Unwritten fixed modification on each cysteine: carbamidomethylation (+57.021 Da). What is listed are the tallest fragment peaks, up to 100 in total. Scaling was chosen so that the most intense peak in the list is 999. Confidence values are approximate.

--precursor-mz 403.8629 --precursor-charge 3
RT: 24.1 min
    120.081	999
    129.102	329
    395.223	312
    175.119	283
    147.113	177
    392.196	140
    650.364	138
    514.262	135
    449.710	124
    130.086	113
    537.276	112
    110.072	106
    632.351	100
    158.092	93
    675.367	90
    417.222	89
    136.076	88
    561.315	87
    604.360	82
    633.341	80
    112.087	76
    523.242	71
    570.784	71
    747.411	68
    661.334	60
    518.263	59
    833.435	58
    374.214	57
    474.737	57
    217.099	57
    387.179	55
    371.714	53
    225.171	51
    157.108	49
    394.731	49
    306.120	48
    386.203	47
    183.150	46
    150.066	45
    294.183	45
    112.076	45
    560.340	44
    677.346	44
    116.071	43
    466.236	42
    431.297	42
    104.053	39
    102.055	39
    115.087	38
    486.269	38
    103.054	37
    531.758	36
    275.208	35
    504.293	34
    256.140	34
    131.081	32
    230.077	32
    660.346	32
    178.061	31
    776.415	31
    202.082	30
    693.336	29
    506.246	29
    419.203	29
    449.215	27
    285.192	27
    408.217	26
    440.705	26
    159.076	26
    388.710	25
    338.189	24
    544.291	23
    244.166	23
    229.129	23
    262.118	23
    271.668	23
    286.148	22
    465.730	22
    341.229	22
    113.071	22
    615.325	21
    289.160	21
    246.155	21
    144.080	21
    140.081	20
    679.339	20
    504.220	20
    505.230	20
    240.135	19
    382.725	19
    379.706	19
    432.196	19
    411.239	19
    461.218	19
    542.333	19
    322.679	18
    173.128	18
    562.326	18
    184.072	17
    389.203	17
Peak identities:
mz,ion
102.055,E immonium
120.081,F immonium
129.102,y1-H2O
130.086,y1-NH3
147.113,y1
262.118,b2
271.668,y4-H2O 2+
275.208,y2
338.189,y5 2+
379.706,y6-H2O 2+
388.710,y6 2+
408.217,y7-H2O 2+
417.222,y7 2+
431.297,y3
465.730,y8-H2O 2+
474.737,y8 2+
531.758,y9 2+
542.333,y4-H2O
560.340,y4
675.367,y5
776.415,y6
833.435,y7
Best match: FNDGTDEK[+27.9949]KK 65%; FNDGTDEKK[+27.9949]K 25%
The fragments leave the site open.
Organism: Mus musculus
Measured neutral mass: 1208.567 Da

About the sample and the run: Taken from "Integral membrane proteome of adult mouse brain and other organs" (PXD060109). Species: Mus musculus. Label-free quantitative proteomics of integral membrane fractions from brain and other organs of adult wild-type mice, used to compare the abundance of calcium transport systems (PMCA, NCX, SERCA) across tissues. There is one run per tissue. Experimental condition: genotype: wild type; material: heart; extract: integral membrane fraction (carbonate-extracted); time: adult. The protease used was trypsin.